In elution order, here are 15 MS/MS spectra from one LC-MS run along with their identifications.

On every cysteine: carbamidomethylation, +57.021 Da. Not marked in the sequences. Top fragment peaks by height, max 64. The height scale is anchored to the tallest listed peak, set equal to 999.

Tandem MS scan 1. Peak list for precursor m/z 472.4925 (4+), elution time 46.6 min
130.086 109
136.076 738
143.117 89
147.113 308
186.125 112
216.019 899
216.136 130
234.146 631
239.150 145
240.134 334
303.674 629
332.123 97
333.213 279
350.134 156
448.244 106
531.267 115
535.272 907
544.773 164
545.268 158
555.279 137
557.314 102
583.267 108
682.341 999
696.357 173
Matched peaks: 147.113 -> y1, 234.146 -> y2, 333.213 -> y3, 448.244 -> y4, 535.272 -> y5, 682.341 -> y6, 130.086 -> y1-NH3, 216.136 -> y2-H2O, 239.150 -> b2-H2O, 240.134 -> b2-NH3, 555.279 -> b5-NH3, 544.773 -> b9-H2O 2+, 545.268 -> b9-NH3 2+, 332.123 -> int(FSD-H2O), 350.134 -> int(FSD), 136.076 -> imm Y
Rank 1: QKLSDKYNEVFSDVSK - 0.90
Elemental formula: C83H131N21O29
Calculated monoisotopic mass: 1885.9422 Da
Source protein: CRISPR-associated endonuclease Cas9 (cas9, Q8DTE3)
Organism: Streptococcus mutans

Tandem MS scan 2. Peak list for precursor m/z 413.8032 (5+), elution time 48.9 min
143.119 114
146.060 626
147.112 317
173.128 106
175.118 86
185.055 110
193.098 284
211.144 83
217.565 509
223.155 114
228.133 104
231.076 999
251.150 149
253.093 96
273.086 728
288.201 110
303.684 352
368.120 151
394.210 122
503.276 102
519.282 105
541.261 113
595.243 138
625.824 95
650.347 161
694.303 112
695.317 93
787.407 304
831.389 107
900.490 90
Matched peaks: 147.112 -> y1, 503.276 -> y4, 650.347 -> y5, 787.407 -> y6, 394.210 -> y6 2+, 900.490 -> y7, 519.282 -> y8 2+, 625.824 -> y10 2+
Rank 1: NGYDDHINVHLHFEQVK - 0.90
Elemental formula: C92H133N27O28
Calculated monoisotopic mass: 2063.9813 Da
Source protein: ATP-cone domain-containing protein (IGS65_003270, A0AAX1K463)
Organism: Streptococcus mutans

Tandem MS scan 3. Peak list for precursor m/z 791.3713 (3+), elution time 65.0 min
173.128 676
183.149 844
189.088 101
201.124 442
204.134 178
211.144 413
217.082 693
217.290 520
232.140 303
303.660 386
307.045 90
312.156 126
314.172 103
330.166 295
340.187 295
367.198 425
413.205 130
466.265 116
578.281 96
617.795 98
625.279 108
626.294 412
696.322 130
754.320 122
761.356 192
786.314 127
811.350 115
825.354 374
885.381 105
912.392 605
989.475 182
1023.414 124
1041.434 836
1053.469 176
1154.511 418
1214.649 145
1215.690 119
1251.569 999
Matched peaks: 232.140 -> y2, 625.279 -> y5, 754.320 -> y6, 825.354 -> y7, 1053.469 -> y9, 201.124 -> b2, 330.166 -> b3, 761.356 -> y7-CH4SO, 989.475 -> y9-CH4SO, 312.156 -> b3-H2O, 413.205 -> b4-H2O, 173.128 -> a2, 314.172 -> int(LAE)
Rank 1: SIETVEVSGTTSQDLAEM[Oxidation]M[Oxidation]VGR - 0.90
Elemental formula: C95H162N26O40S2
Calculated monoisotopic mass: 2371.0883 Da
Source protein: ABC transporter ATP-binding protein (IGS65_002670, A0AAX1K4I4)
Organism: Streptococcus mutans

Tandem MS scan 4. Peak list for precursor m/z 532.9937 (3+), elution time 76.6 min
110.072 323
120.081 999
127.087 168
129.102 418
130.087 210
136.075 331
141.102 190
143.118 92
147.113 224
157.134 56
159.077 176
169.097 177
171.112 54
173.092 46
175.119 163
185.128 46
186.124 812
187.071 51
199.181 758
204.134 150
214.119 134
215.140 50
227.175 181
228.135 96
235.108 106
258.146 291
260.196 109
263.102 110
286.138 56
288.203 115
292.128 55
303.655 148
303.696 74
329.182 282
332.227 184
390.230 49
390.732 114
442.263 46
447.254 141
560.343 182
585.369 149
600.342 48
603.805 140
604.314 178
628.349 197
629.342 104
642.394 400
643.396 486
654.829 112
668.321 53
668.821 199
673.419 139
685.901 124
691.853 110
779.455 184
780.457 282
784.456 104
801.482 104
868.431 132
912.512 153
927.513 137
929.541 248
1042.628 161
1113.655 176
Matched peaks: 147.113 -> y1, 204.134 -> y2, 332.227 -> y3, 447.254 -> y4, 560.343 -> y5, 673.419 -> y6, 801.482 -> y7, 929.541 -> y8, 1042.628 -> y9, 1113.655 -> y10, 685.901 -> y13 2+, 227.175 -> b2, 129.102 -> y1-H2O, 130.087 -> y1-NH3, 186.124 -> y2-H2O, 784.456 -> y7-NH3, 912.512 -> y8-NH3, 779.455 -> b8-NH3, 199.181 -> a2, 228.135 -> int(GVA), 258.146 -> int(TGV), 329.182 -> int(TGVA)
Rank 1: LITGVAIQQLIDKGK - 0.99
Elemental formula: C72H129N19O21
Calculated monoisotopic mass: 1595.9610 Da
Source protein: Serine hydrolase (IGS65_003695, A0AAX1K4A0)
Organism: Streptococcus mutans

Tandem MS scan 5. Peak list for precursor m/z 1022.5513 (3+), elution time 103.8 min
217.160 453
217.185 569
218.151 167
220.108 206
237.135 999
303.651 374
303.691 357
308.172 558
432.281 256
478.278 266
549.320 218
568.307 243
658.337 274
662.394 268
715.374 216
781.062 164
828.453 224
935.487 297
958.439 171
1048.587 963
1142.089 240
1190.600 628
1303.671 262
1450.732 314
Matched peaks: 432.281 -> y4, 1190.600 -> y11, 1303.671 -> y12, 1450.732 -> y13, 237.135 -> b2, 308.172 -> b3, 478.278 -> b5, 549.320 -> b6, 662.394 -> b7, 935.487 -> b10, 1048.587 -> b11, 568.307 -> int(PKDNI), 715.374 -> int(PKDNIF)
Rank 1: VHAGLAIDTGIPKDNIFIMENGDVLALTK - 0.90
Elemental formula: C137H225N35O42S
Calculated monoisotopic mass: 3064.6267 Da
Source protein: Ribonuclease J (rnj, A0AAX1K145)
Organism: Streptococcus mutans

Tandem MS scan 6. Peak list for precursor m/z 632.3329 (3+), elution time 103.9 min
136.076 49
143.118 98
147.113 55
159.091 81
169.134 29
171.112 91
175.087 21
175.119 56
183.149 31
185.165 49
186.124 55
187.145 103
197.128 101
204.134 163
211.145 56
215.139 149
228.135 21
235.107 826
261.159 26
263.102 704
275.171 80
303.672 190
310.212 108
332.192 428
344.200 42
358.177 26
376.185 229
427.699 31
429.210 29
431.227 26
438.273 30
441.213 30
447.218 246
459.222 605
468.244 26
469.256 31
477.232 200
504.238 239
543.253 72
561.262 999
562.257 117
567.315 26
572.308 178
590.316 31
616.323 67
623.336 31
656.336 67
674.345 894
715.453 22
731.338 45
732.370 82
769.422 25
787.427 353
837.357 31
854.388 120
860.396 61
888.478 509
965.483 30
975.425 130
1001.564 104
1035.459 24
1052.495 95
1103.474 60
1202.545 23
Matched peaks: 147.113 -> y1, 275.171 -> y2, 332.192 -> y3, 504.238 -> b5, 561.262 -> b6, 674.345 -> b7, 787.427 -> b8, 543.253 -> b6-H2O, 656.336 -> b7-H2O, 769.422 -> b8-H2O, 136.076 -> imm Y
Rank 1: SSSNKGLLSAQVLDYGQK - 0.85; other - 0.15
Elemental formula: C81H135N23O29
Calculated monoisotopic mass: 1893.9796 Da
Source protein: Xaa-Pro dipeptidyl-peptidase (pepX, Q8DVS2)
Organism: Streptococcus mutans

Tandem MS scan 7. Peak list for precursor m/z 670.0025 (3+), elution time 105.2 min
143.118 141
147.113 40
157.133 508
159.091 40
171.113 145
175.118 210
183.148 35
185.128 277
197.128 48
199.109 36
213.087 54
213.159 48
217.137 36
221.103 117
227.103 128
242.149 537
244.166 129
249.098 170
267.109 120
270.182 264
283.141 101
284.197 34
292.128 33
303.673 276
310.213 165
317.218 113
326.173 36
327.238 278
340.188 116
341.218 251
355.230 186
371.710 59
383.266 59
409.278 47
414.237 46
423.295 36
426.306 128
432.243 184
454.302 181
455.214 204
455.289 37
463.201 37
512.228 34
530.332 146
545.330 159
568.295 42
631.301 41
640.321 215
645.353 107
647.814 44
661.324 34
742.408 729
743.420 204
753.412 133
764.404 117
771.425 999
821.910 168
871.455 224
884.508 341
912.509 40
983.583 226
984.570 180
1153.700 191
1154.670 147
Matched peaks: 175.118 -> y1, 530.332 -> y4, 645.353 -> y5, 742.408 -> y6, 371.710 -> y6 2+, 912.509 -> y8, 171.113 -> b2, 764.404 -> y13-H2O 2+, 143.118 -> a2
Rank 1: GLYENEVYQGIPDLLER - 0.90
Elemental formula: C90H138N22O30
Calculated monoisotopic mass: 2006.9949 Da
Source protein: HAD family hydrolase (IGS65_002060, A0AAX1K3C6)
Organism: Streptococcus mutans

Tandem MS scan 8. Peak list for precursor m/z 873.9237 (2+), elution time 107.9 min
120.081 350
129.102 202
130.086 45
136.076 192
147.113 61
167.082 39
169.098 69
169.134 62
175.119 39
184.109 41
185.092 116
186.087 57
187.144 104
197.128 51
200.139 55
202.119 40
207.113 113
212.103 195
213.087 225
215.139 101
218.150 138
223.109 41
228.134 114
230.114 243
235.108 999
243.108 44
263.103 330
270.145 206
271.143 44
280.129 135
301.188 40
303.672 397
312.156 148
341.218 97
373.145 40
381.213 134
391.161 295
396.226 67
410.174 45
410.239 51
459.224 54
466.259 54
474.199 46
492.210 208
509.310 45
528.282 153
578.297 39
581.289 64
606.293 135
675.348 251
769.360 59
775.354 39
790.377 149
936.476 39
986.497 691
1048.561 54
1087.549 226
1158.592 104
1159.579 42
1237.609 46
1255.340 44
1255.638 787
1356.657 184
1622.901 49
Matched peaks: 147.113 -> y1, 218.150 -> y2, 381.213 -> y3, 528.282 -> y4, 675.348 -> y5, 790.377 -> y6, 986.497 -> y8, 1087.549 -> y9, 1158.592 -> y10, 1255.638 -> y11, 263.103 -> b2, 391.161 -> b3, 492.210 -> b4, 129.102 -> y1-H2O, 130.086 -> y1-NH3, 200.139 -> y2-H2O, 474.199 -> b4-H2O, 235.108 -> a2, 169.098 -> int(PA), 169.134 -> int(PV-CO), 197.128 -> int(PV), 202.119 -> int(QT-CO), 212.103 -> int(QT-H2O), 230.114 -> int(QT), 270.145 -> int(TPA), 312.156 -> int(PVD), 410.174 -> int(DFF), 459.224 -> int(PVDF), 581.289 -> int(PATPVD), 606.293 -> int(PVDFF), 769.360 -> int(PVDFFY), 120.081 -> imm F, 136.076 -> imm Y
Rank 1: DFQTPATPVDFFYAK - 0.99
Elemental formula: C84H115N17O24
Calculated monoisotopic mass: 1745.8301 Da
Source protein: Phenylalanine--tRNA ligase beta subunit (pheT, A0AAX1K3I1)
Organism: Streptococcus mutans

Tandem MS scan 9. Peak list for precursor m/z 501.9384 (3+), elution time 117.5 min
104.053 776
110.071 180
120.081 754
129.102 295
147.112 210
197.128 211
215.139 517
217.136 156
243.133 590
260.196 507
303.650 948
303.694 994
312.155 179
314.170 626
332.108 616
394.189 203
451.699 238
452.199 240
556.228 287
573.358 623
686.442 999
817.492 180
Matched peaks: 147.112 -> y1, 260.196 -> y2, 573.358 -> y5, 686.442 -> y6, 243.133 -> b2, 129.102 -> y1-H2O, 312.155 -> b3-H2O, 556.228 -> b5-H2O, 215.139 -> a2, 314.170 -> int(LEA), 332.108 -> int(SED), 104.053 -> imm M
Rank 1: ELSEDIMLEALLK - 0.99
Elemental formula: C66H114N14O23S
Calculated monoisotopic mass: 1502.7902 Da
Source protein: Polyribonucleotide nucleotidyltransferase (pnp, Q8DWB2)
Organism: Streptococcus mutans

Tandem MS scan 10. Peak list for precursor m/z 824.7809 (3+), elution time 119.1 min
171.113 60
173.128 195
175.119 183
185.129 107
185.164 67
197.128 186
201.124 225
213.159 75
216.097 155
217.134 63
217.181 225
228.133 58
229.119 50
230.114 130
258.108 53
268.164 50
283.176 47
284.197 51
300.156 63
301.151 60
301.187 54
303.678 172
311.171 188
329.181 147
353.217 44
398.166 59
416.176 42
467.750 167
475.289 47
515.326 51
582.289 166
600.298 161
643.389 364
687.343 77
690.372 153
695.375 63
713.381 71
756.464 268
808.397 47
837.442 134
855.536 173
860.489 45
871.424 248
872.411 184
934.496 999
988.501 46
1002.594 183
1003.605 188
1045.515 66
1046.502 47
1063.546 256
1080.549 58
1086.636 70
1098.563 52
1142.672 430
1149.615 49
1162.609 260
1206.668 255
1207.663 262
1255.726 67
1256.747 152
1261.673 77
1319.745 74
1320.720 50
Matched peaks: 475.289 -> y4, 690.372 -> y6, 837.442 -> y7, 934.496 -> y8, 467.750 -> y8 2+, 1063.546 -> y9, 1162.609 -> y10, 1261.673 -> y11, 230.114 -> b3, 301.151 -> b4, 416.176 -> b5, 600.298 -> b7, 713.381 -> b8, 1098.563 -> b12, 1045.515 -> y9-H2O, 1046.502 -> y9-NH3, 398.166 -> b5-H2O, 582.289 -> b7-H2O, 695.375 -> b8-H2O, 1080.549 -> b12-H2O, 258.108 -> int(AAD), 300.156 -> int(ADL), 311.171 -> int(INT-H2O), 329.181 -> int(INT), 687.343 -> int(PFSQNL)
Rank 1: SAAADLAIINTGLVVEPFSQNLTK - 0.99
Elemental formula: C110H182N28O36
Calculated monoisotopic mass: 2471.3272 Da
Source protein: Metallophosphoesterase (IGS65_005325, A0AAX1K0Q8)
Organism: Streptococcus mutans

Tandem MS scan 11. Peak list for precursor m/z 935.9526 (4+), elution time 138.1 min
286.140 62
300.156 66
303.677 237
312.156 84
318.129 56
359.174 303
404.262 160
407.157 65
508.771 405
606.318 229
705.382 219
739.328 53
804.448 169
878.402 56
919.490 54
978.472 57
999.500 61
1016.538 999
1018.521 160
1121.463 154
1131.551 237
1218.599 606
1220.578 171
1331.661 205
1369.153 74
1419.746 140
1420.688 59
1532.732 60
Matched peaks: 404.262 -> y3, 606.318 -> y5, 705.382 -> y6, 804.448 -> y7, 919.490 -> y8, 1016.538 -> y9, 508.771 -> y9 2+, 1131.551 -> y10, 1218.599 -> y11, 1331.661 -> y12, 359.174 -> b3, 878.402 -> b7, 999.500 -> y9-NH3, 300.156 -> int(AVE), 312.156 -> int(PDV), 407.157 -> int(YDQ)
Rank 1: MNIYDQLQAVEDRYEELGELLSDPDVVSDTKR - 0.90
Elemental formula: C160H254N42O59S
Calculated monoisotopic mass: 3739.7887 Da
Source protein: Peptide chain release factor 1 (prfA, Q8DU64)
Organism: Streptococcus mutans

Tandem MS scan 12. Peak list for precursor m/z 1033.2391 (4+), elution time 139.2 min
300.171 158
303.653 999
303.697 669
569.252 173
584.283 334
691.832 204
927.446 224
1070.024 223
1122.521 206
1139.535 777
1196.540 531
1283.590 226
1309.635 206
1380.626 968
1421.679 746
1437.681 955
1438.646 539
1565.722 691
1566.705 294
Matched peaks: 584.283 -> y4, 927.446 -> y7, 1139.535 -> y9, 1196.540 -> y10, 1283.590 -> y11, 1380.626 -> y12, 1437.681 -> y13, 1565.722 -> y15, 300.171 -> b2, 1421.679 -> b12, 1122.521 -> y9-NH3, 569.252 -> int(PIEDN)
Rank 1: WIECGVEPSHLIPIEDNFWEIGAGPSGPDTEIFFDR - 0.90
Elemental formula: C189H269N45O58S
Calculated monoisotopic mass: 4128.9204 Da
Source protein: Alanine--tRNA ligase (alaS, A0AAX1K557)
Organism: Streptococcus mutans

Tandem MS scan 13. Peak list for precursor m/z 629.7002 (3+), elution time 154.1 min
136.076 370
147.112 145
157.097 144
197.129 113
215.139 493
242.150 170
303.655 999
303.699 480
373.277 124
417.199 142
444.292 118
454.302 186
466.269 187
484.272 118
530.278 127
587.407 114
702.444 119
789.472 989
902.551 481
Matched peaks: 147.112 -> y1, 373.277 -> y3, 587.407 -> y5, 702.444 -> y6, 789.472 -> y7, 902.551 -> y8, 484.272 -> b5, 466.269 -> b5-H2O, 215.139 -> a2, 242.150 -> int(IAG), 417.199 -> int(ISDT)
Rank 1: EIAGLMLSGLISDTLLLK - 0.90
Elemental formula: C85H151N19O26S
Calculated monoisotopic mass: 1886.0798 Da
Source protein: Inorganic pyrophosphatase (ppaC, A0A068AWD7)
Organism: Streptococcus mutans

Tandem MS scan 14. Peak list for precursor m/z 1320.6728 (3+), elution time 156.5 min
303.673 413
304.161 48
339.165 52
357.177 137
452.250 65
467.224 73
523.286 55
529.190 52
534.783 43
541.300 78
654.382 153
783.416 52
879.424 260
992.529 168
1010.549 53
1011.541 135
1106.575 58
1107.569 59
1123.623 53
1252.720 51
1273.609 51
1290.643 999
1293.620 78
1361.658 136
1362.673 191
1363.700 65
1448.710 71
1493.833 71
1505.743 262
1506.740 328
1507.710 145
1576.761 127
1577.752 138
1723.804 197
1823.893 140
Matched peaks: 304.161 -> y2, 467.224 -> y3, 879.424 -> y7, 992.529 -> y8, 1106.575 -> y9, 1290.643 -> y11, 1361.658 -> y12, 1448.710 -> y13, 1505.743 -> y14, 1576.761 -> y15, 357.177 -> b3, 541.300 -> b5, 654.382 -> b6, 783.416 -> b7, 1010.549 -> b9, 1123.623 -> b10, 1273.609 -> y11-NH3, 339.165 -> b3-H2O, 452.250 -> b4-H2O, 523.286 -> b5-H2O, 1107.569 -> y9 isotope, 1362.673 -> y12 isotope, 1506.740 -> y14 isotope, 1577.752 -> y15 isotope
Rank 1: EQVLALENILQQLSQDDTVVFAGSAPSNLGNQIYER - 0.90
Elemental formula: C172H275N47O60
Calculated monoisotopic mass: 3958.9912 Da

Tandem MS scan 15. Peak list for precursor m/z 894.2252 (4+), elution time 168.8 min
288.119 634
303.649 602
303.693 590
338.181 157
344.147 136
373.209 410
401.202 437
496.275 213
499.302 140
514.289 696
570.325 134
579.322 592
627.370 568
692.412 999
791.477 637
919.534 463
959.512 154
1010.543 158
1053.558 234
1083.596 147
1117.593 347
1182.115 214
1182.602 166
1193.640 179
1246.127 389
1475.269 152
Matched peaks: 338.181 -> y2, 579.322 -> y4, 692.412 -> y5, 791.477 -> y6, 919.534 -> y7, 1053.558 -> y17 2+, 1117.593 -> y18 2+, 1182.115 -> y19 2+, 288.119 -> b3, 401.202 -> b4, 514.289 -> b5, 627.370 -> b6, 1083.596 -> b10, 496.275 -> b5-H2O, 1193.640 -> b12-H2O, 373.209 -> a4, 344.147 -> int(LDD)
Rank 1: TADILILDDIGAEQSTSWIRDEVLQVILQYR - 0.90
Elemental formula: C159H257N41O52
Calculated monoisotopic mass: 3572.8726 Da
Source protein: Primosomal protein DnaI (dnaI, A0AAX1K212)
Organism: Streptococcus mutans

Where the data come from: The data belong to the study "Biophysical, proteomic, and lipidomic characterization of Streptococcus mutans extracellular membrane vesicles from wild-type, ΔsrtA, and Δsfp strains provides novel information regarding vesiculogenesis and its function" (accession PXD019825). Taxon: Streptococcus mutans serotype C. Sample conditions: material: cytoplasmic membrane; medium: Terleckyj defined medium; genotype: wild type. Proteins were digested with trypsin. Measured on Q Exactive HF.